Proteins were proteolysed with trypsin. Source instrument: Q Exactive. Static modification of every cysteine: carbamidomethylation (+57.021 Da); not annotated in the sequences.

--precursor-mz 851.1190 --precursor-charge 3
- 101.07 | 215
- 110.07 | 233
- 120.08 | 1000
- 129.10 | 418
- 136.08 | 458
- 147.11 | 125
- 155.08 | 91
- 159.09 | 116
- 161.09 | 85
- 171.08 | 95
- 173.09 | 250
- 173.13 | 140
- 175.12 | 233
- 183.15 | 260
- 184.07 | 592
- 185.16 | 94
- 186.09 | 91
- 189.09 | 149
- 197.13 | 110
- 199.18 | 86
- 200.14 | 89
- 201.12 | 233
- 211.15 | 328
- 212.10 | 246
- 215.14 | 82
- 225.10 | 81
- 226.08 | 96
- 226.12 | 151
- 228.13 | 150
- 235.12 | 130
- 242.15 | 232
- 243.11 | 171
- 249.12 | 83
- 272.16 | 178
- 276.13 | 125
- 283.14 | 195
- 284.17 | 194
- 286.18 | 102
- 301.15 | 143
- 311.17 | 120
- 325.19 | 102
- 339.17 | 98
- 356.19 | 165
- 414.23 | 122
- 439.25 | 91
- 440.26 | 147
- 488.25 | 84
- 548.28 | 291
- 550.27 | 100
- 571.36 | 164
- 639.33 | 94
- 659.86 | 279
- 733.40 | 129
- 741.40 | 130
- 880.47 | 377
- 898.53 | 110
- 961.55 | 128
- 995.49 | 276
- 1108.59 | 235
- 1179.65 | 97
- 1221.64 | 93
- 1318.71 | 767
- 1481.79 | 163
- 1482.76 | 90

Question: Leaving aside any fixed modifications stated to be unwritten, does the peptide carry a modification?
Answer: No reportable modification.

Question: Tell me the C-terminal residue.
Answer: The residue is arginine (R).

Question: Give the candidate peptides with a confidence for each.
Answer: TSIQNLGATALYPLIDFGKPFER (very strong)

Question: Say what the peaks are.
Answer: Imm-Q 101.07, Imm-F 120.08, Imm-Y 136.08, int. AT-18 155.08, a2 161.09, b2-18 171.08, int. AT 173.09, int. SI-28 173.13, y1 175.12, int. PL-28 183.15, b2 189.09, int. NL-28 200.14, int. SI 201.12, int. PL 211.15, y3^2 226.12, int. NL 228.13, int. IQ 242.15, int. QN 243.11, b3-18 284.17, int. TAL 286.18, int. GATA 301.15, int. IQN 356.19, y4 548.28, y11^2 659.86, y6 733.40, y12^2 741.40, y7 880.47, y8 995.49, y9 1108.59, y11 1318.71, y12 1481.79

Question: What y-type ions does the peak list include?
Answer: y1, y3, y4, y6, y7, y8, y9, y11 and y12.

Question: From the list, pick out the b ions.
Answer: b2.